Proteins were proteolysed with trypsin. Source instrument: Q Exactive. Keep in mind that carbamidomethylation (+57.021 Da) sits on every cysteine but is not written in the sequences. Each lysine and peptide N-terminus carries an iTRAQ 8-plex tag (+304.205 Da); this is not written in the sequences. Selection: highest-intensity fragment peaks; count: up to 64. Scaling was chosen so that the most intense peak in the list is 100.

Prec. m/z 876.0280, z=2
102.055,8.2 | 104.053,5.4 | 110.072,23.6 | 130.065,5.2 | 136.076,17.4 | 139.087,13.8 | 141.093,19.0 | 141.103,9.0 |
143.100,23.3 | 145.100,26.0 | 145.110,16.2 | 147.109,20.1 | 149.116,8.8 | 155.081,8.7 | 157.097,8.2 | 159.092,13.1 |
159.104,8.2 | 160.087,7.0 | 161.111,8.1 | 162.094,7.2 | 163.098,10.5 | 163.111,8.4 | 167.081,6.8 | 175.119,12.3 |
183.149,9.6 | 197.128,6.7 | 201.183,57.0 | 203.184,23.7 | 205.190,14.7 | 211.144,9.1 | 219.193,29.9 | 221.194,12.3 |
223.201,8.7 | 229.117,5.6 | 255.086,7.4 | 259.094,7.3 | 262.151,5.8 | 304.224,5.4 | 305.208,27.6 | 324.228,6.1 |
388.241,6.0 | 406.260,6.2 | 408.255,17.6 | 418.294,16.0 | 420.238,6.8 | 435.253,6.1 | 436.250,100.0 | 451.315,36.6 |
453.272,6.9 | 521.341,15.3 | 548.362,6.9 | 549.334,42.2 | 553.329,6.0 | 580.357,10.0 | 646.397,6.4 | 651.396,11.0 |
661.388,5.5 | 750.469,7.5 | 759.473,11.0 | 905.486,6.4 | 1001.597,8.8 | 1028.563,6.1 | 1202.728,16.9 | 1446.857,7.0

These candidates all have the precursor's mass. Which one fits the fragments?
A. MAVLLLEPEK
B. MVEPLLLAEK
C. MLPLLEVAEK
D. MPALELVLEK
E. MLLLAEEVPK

Option C: MLPLLEVAEK. b and y ions matched to peaks: 3 for A, 4 for B, 10 for C, 3 for D and 6 for E.

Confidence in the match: 99%
Peaks accounted for: b1 436.25, b2 549.33, y1 451.32, a1 408.26, y8 1202.73, a2 521.34, b4 759.47, y3 651.40, y2 580.36, b6 1001.60, E immonium 102.06, y4 750.47, internal PLLE 453.27, b3 646.40, internal LPL 324.23, M immonium 104.05